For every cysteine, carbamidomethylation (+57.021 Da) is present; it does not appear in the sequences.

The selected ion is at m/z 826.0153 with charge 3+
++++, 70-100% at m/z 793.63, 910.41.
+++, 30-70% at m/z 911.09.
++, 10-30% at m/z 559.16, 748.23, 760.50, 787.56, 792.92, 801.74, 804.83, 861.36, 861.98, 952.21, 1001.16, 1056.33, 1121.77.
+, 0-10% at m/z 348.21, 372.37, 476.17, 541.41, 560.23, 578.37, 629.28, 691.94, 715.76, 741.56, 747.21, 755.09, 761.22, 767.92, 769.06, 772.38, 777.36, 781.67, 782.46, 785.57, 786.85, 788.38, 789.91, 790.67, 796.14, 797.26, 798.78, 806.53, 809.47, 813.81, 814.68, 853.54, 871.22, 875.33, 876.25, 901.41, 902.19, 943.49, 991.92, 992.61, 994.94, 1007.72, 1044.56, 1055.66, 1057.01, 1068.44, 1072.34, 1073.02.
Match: SM[Oxidation]LQT[Phospho]PPDQNLSGSKS[Phospho]PCPQK
Conf.: 0.85
Lower-ranked matches: SM[Oxidation]LQT[Phospho]PPDQNLSGS[Phospho]KSPCPQK (prob. 0.10)
Modifications: oxidation on M2, phosphorylation on T5 and phosphorylation on S16 | Chemical formula: C95H160N28O41P2S2 | Theoretical neutral mass: 2475.0212 Da | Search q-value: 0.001 | Taxon: Mus musculus | Neutral mass: 2475.024 Da | Order not fixed by the main ion series: S1-M2, P7-Q9, N10-L11, G13-C18, P19-K21
Fragment matches (best match):
348.21 b3+
372.37 y3+
476.17 b4+
559.16 b5-H3PO4+
560.23 b5-H3PO4+ M+1
578.37 y10++
691.94 y12++
748.23 y19+++
793.63 precursor-H3PO4+++
804.83 y14-NH3++ or y14-H2O++
861.98 y15++
875.33 b16-H3PO4++
910.41 y16++
952.21 y17-H3PO4++
1001.16 y17++
1068.44 y9+
1121.77 y19++

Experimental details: Species of origin: Mus musculus. The study asks whether chitinase-like protein 3 (CHIL3), secreted by endothelial colony-forming cells, acts as a niche factor for neural stem cells. Mouse secondary neurospheres were cultured with recombinant CHIL3 or with control medium plus FGF-2 and EGF for 3 or 7 days, and their phosphoproteomes were compared by label-free nanoLC-MS/MS. The sample: material: secondary neurospheres (neural stem cells). Enzymatic digestion was performed using trypsin. For these measurements the instrument was LTQ Orbitrap. Expect fragment mass errors of up to 0.5 m/z.